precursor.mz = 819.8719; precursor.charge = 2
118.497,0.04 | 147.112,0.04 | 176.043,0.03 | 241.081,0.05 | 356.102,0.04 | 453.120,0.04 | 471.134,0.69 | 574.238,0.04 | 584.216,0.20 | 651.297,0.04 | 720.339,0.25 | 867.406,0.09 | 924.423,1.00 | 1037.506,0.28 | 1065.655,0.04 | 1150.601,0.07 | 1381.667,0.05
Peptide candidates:
  EEDDLLGFSEEDLK, 90%
Mods: none
Calculated mass: 1637.7308 Da
Precursor mass error: -1.0 ppm
Intensity explained: 90%
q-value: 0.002
Neutral mass: 1637.729 Da
Residues the ladder does not order: E1-D4, S9-L13
Annotated peaks:
147.11,y1
241.08,b2-H2O
356.10,b3-H2O
471.13,b4-H2O
584.22,b5-H2O
720.34,y6
867.41,y7
924.42,y8
1037.51,y9
1150.60,y10

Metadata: Conditions of this sample: organism: Tityus metuendus; material: crude soluble venom; extract: multi-enzymatic limited digestion (trypsin, Glu-C, chymotrypsin); method: nanoLC-MS/MS, Q Exactive Plus, positive mode, DDA Top12. Spectra were acquired by HCD fragmentation.